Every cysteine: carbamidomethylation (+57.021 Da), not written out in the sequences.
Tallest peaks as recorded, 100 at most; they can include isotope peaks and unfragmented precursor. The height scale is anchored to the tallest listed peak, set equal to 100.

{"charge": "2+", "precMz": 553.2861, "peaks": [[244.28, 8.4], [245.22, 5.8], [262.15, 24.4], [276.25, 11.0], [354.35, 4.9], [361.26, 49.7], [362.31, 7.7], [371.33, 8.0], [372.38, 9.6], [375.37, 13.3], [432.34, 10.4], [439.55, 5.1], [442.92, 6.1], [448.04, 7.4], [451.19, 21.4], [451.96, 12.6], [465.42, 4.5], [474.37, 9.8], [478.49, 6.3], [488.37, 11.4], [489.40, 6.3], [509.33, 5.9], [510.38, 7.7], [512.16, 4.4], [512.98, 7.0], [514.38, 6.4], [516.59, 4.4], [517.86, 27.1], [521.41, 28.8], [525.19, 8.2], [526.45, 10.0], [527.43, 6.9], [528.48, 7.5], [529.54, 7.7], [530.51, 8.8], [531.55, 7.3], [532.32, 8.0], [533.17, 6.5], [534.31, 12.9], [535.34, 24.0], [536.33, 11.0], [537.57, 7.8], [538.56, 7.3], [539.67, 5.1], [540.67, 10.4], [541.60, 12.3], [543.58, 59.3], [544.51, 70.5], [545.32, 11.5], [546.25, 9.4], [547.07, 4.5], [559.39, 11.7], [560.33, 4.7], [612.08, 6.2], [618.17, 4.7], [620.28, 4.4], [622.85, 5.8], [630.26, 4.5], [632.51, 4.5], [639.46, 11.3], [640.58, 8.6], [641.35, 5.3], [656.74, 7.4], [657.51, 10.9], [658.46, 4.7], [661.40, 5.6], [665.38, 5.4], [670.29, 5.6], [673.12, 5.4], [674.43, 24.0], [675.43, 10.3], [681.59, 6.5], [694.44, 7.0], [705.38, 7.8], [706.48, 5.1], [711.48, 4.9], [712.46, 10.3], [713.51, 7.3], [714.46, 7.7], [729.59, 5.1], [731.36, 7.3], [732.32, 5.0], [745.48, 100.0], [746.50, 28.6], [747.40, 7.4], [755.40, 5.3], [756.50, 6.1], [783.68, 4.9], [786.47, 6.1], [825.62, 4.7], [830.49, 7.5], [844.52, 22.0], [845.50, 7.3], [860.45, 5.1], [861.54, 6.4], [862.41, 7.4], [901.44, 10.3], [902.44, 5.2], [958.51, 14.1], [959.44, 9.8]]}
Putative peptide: M[Oxidation]NVADALVTR
Confidence: 0.99
PTMs: oxidation on M1
Calculated monoisotopic mass: 1104.5597 Da
Error: -1.9 ppm
Measured neutral mass: 1104.558 Da
Order not fixed by the main ion series: T9-R10
Labelled peaks: {"262.15": "b2", "276.25": "y2", "361.26": "b3", "362.31": "b3 iso1", "375.37": "y3", "432.34": "b4", "488.37": "y4", "544.51": "precursor-18^2", "559.39": "y5", "560.33": "y5 iso1", "674.43": "y6", "675.43": "y6 iso1", "714.46": "b7-17", "731.36": "b7", "745.48": "y7", "746.50": "y7 iso1", "830.49": "b8", "844.52": "y8", "845.50": "y8 iso1", "958.51": "y9", "959.44": "y9 iso1"}

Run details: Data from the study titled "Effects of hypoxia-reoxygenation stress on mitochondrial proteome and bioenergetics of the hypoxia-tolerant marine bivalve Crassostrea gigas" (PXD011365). The sample was obtained from Magallana gigas. Conditions of this sample: material: gill mitochondria; extract: phosphoprotein-enriched mitochondrial proteins. Proteolysis was carried out with trypsin. Expect fragment mass errors of up to 0.5 m/z.